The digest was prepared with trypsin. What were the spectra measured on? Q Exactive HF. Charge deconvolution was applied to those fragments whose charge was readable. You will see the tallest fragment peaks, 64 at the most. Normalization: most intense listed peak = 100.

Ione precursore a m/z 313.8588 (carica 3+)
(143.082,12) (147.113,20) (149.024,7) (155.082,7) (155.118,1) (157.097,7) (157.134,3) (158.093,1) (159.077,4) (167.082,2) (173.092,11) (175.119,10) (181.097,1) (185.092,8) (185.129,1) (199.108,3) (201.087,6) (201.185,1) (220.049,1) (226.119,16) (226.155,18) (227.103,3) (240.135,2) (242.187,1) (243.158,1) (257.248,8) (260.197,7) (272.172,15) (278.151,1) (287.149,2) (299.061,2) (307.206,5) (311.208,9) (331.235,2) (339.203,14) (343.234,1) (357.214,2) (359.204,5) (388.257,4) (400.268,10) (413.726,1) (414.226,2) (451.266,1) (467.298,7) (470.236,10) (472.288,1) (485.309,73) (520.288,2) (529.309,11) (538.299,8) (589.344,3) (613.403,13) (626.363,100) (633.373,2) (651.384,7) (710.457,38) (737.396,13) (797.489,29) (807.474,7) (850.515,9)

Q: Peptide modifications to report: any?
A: No, none.

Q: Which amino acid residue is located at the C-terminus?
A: The residue is lysine (K).

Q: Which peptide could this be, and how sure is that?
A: AASPKPGALK
P(correct): 99%
Next best: none in contention

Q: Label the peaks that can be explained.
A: 485.309 [y5], 710.457 [y7], 797.489 [y8], 147.113 [y1], 226.119 [int. PGA], 339.203 [int. PGAL], 613.403 [y6], 143.082 [b2], 850.515 [y9-18], 260.197 [y2], 307.206 [y6^2], 388.257 [y4], 331.235 [y3], 242.187 [y2-18], 451.266 [int. PKPGA], 243.158 [y5^2]